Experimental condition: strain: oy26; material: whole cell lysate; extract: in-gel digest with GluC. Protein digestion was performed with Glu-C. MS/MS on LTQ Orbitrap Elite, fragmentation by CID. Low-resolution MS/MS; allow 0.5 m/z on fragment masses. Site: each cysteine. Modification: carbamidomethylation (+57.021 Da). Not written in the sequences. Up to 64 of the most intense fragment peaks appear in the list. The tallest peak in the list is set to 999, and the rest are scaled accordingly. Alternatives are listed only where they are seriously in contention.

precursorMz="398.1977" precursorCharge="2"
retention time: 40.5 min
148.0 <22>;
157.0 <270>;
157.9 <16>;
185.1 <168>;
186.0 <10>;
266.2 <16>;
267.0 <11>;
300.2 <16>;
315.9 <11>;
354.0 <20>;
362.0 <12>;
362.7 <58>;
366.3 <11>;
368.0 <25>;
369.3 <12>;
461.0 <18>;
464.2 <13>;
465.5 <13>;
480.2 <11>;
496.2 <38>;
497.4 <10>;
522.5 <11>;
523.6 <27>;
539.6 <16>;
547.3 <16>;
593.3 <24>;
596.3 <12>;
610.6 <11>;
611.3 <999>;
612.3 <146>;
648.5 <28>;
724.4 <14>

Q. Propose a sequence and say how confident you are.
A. AIDKYGE
Chance of being right: 99%

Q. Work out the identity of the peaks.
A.
y(5): 611.3
a(2): 157.0
b(2): 185.1
y(5) M+1: 612.3
y(6)++: 362.7
y(4): 496.2
b(6): 648.5
y(3): 368.0
y(5)-H2O: 593.3
y(1): 148.0
y(4) M+1: 497.4

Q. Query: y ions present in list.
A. y1, y3, y4, y5 and y6.

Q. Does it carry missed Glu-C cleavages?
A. Zero.

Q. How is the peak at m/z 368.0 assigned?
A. The annotation at m/z 368.0 is y(3), which stands for the last 3 residues (YGE), charge 1+.